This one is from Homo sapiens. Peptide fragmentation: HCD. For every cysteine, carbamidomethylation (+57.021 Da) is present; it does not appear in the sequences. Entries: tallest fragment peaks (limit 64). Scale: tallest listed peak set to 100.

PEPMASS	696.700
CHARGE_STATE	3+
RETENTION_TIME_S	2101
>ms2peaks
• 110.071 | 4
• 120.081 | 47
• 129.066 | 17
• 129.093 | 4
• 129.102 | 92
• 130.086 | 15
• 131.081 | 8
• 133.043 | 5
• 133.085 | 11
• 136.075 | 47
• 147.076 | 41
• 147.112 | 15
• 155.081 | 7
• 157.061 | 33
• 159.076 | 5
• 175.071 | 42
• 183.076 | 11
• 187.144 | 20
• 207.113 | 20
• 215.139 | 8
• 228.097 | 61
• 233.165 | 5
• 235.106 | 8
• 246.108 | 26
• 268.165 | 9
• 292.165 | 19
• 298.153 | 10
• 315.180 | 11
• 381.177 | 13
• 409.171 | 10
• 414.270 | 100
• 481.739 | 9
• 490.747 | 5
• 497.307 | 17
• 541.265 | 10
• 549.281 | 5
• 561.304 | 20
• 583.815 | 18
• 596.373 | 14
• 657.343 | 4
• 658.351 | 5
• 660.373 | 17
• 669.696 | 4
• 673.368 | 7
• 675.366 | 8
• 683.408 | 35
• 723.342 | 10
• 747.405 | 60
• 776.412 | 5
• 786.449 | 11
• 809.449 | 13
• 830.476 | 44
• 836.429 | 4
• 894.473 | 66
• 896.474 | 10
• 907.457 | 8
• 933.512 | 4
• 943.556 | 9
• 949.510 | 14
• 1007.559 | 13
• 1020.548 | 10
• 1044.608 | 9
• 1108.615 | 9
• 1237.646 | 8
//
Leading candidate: SSAYKWKETLFSVM[+15.9949]PGLK
Certainty: 0.99
PTMs: oxidation on M14
Chemical formula: C97H150N22O27S
Bonds covered: 14 of 17
Residues whose order the peaks leave open: P15-L17
Assigned peaks: y1 (147.112), y4 (414.270), y5 (561.304), y6 (660.373), y7 (747.405), y8 (894.473), y9 (1007.559), y11 (1237.646), y13++ (776.412), b2 (175.071), b3 (246.108), b4 (409.171), b6 (723.342), b8++ (490.747), b9++ (541.265), y1-H2O (129.102), y1-NH3 (130.086), y5-CH4SO (497.307), y6-CH4SO (596.373), y7-CH4SO (683.408), y8-CH4SO (830.476), y9-CH4SO (943.556), y10-CH4SO (1044.608), b2-H2O (157.061), b3-H2O (228.097), b8-H2O++ (481.739), a2 (147.076), a4 (381.177), precursor-CH4SO+++ (675.366), int(SA-CO) (131.081), int(PG) (155.081), int(SA) (159.076), int(TL-CO) (187.144), int(AY-CO) (207.113), int(TL) (215.139), int(AY) (235.106), int(PGL) (268.165), int(YK) (292.165), int(KW) (315.180), int(AYKW) (549.281), imm F (120.081), imm Y (136.075)